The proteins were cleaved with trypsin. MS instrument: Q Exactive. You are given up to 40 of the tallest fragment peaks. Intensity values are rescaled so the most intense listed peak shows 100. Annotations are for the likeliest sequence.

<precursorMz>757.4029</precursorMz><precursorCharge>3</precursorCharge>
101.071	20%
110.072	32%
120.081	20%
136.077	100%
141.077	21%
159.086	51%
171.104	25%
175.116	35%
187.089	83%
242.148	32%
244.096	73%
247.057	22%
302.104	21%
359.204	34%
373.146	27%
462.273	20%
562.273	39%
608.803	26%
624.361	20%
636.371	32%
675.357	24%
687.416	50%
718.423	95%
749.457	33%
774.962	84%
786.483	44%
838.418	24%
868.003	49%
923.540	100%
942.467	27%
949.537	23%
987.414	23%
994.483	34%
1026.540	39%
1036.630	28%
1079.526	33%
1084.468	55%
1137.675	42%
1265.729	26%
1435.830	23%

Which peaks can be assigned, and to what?
175.116,y1
687.416,y6
786.483,y7
923.540,y8
462.273,y8(2+)
1036.630,y9
1137.675,y10
1265.729,y11
1435.830,y13
718.423,y13(2+)
774.962,y14(2+)
868.003,y15(2+)
949.537,y16(2+)
244.096,b3
624.361,y11-H2O(2+)
242.148,internal-LQ
101.071,immonium Q
110.072,immonium H
136.077,immonium Y

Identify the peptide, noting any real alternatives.
ADGEYWLGLQTIHVLTLQGR
How sure: confident, 99%
Alternatives: n/a

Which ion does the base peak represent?
It is y8 at m/z 923.540: the last 8 residues (HVLTLQGR), charge 1+.

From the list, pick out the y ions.
y1, y6, y7, y8, y9, y10, y11, y13, y14, y15 and y16.

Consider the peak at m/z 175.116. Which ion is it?
Peak m/z 175.116 -> y1: the last residue (R), charge 1+.

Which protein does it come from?
Fibrinogen C-terminal domain-containing protein (LOC112531347, A0A8V0X6X4), residues 141 to 160.